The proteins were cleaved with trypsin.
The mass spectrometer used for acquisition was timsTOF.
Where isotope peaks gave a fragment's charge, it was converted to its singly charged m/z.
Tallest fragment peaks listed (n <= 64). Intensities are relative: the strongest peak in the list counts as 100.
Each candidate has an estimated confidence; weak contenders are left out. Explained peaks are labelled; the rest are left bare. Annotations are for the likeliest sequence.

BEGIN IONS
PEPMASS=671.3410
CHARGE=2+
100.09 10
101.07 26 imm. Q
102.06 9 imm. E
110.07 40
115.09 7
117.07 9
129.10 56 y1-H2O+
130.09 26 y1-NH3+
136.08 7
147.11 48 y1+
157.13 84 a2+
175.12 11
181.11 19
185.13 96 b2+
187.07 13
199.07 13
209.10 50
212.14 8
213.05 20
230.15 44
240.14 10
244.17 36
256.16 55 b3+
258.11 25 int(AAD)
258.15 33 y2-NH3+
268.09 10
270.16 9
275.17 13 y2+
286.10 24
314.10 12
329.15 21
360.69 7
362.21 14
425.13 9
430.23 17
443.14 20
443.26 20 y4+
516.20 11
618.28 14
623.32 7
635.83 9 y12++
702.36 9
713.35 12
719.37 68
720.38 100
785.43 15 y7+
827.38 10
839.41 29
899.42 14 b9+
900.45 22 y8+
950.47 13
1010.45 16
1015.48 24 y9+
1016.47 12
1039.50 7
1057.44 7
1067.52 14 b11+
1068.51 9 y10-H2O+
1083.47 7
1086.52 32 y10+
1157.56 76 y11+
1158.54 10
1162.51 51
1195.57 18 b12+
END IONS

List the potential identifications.
ALAADDGREPAQK, 99%

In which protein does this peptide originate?
Solute carrier family 38 member 10 (Slc38a10, Q5I012), residues 613 to 625.

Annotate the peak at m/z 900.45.
Identity of m/z 900.45: y8+ - the last 8 residues (DGREPAQK), charge 1+.

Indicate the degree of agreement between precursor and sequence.
Calc. m/z 671.3415, error -0.7 ppm.